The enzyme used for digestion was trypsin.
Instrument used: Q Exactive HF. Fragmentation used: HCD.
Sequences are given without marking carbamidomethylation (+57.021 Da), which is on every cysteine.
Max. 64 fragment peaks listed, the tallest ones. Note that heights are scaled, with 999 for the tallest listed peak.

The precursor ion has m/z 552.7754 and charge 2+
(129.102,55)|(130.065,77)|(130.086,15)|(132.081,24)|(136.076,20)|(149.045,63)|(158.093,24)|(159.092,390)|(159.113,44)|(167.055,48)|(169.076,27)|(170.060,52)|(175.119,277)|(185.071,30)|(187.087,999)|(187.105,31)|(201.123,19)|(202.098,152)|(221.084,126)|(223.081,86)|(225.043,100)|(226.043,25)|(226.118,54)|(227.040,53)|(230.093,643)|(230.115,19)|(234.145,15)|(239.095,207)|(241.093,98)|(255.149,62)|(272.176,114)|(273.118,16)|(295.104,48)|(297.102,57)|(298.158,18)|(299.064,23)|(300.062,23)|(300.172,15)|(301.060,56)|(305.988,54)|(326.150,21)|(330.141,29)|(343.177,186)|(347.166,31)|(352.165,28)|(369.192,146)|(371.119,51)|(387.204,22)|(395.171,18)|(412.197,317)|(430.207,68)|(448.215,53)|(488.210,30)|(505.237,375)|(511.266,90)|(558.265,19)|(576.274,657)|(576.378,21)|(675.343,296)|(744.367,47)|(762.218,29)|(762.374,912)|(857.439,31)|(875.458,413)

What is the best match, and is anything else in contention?
[Carbamyl]-WLSVAGTGDR
Estimated confidence: 85%
Not ruled out: n/a

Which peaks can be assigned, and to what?
y1 (175.12), y3 (347.17), y4 (448.22), y5 (505.24), y6 (576.27), y7 (675.34), y8 (762.37), y9 (875.46), b1 (230.09), b2 (343.18), b3 (430.21), y1-17 (158.09), y2-17 (273.12), y3-17 (330.14), y5-17 (488.21), y6-18 (558.27), y8-18 (744.37), b3-18 (412.20), b4-18 (511.27), a1 (202.10), internal LS (201.12), internal AGT (230.12), imm W (159.09)

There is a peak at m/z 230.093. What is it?
Ion b1 is the peak at m/z 230.093: the first residue (W), charge 1+.

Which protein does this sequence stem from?
Peroxiredoxin (cotE, Q18BV5), residues 519 to 528.

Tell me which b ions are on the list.
b1, b2 and b3.